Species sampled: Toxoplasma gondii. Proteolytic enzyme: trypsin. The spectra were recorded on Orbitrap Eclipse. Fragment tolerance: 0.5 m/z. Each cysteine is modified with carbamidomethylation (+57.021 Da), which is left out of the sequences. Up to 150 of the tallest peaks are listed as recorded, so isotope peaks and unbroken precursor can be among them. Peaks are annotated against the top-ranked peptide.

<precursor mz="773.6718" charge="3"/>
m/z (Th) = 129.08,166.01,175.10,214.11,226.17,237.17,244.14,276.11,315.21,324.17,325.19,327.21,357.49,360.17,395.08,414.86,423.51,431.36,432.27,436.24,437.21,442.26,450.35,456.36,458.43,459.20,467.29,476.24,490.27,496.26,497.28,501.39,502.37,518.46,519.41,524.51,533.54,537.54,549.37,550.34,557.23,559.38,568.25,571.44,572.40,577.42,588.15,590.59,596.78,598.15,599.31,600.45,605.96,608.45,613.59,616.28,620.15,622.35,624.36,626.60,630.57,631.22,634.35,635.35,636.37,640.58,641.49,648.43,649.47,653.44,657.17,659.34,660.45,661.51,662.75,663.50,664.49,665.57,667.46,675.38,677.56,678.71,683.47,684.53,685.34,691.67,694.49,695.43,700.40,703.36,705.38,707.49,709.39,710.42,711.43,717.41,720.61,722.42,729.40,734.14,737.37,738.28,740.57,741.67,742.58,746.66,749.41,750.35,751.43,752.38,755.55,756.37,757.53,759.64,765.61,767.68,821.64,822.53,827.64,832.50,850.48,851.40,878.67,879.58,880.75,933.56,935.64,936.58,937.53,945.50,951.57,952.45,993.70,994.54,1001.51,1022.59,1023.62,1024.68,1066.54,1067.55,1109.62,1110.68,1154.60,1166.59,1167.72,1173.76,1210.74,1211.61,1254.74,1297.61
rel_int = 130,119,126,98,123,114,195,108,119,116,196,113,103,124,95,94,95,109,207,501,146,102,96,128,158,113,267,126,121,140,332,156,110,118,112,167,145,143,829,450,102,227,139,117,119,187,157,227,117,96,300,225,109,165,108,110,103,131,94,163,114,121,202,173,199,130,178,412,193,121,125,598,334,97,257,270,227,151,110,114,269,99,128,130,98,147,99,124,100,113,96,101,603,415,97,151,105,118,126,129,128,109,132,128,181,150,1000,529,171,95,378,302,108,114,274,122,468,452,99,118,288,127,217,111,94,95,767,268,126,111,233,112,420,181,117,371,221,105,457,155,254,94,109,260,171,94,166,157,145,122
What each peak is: 749.41 b7+ or y6+, 549.37 y4+, 935.64 y8+, 436.24 y3+, 1066.54 b10+, 648.43 y5+, 1022.59 y9+, 850.48 b8+, 936.58 y8+ iso1, 1166.59 y11+, 1109.62 y10+, 951.57 b9+, 1023.62 y9+ iso1, 634.35 b6+, 244.14 b2+, 577.42 b11++, 1167.72 y11+ iso1, 1067.55 b10+ iso1, 437.21 y3+ iso1, 851.40 b8+ iso1, 1297.61 b13+, 952.45 b9+ iso1, 605.96 b12++, 1110.68 y10+ iso1
Ranking:
* SRDSSTDTTDSGSSGETVICTR (prob. 99%)
Formula: C87H147N29O43S
Calculated monoisotopic mass: 2317.9928 Da
Precursor error: +0.3 ppm
Bond coverage: 12 of 21
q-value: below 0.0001
From protein: Uncharacterized protein (TGME49_320030, A0A125YRH1)
Position in protein: 24-45
Order taken from the database: S1-R2, D3-T6, D7-T8, G15-T17, C20-R22